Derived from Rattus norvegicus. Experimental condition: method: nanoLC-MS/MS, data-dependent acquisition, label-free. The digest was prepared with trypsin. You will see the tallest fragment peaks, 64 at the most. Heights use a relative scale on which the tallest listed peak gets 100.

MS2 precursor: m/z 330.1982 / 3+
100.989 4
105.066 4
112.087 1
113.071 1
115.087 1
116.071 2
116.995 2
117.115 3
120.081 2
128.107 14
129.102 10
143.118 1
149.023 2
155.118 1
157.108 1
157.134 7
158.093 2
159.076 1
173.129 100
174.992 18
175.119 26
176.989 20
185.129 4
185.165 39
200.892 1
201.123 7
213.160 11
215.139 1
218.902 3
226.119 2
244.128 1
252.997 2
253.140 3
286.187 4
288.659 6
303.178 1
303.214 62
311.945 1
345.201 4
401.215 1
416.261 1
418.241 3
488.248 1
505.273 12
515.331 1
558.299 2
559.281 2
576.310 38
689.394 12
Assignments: 175.119 is y1, 303.214 is y2, 418.241 is y3, 505.273 is y4, 253.140 is y4 2+, 576.310 is y5, 288.659 is y5 2+, 689.394 is y6, 345.201 is y6 2+, 201.123 is b2, 157.108 is y1-H2O, 158.093 is y1-NH3, 286.187 is y2-NH3, 401.215 is y3-NH3, 488.248 is y4-NH3, 558.299 is y5-H2O, 559.281 is y5-NH3, 173.129 is a2, 157.134 is internal LA-CO, 159.076 is internal AS, 185.129 is internal LA, 185.165 is internal IV-CO, 213.160 is internal IV, 244.128 is internal DK, 112.087 is imm. R-NH3
Suggested sequence: SIVLASDKR [0.99]
Modified residues: none
Chemical formula: C42H77N13O14
Error: +1.5 ppm
Matched intensity: 78%
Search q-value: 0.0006
Taxon: Rattus norvegicus
Observed mass: 987.573 Da
Cleavage: one end was not made by the enzyme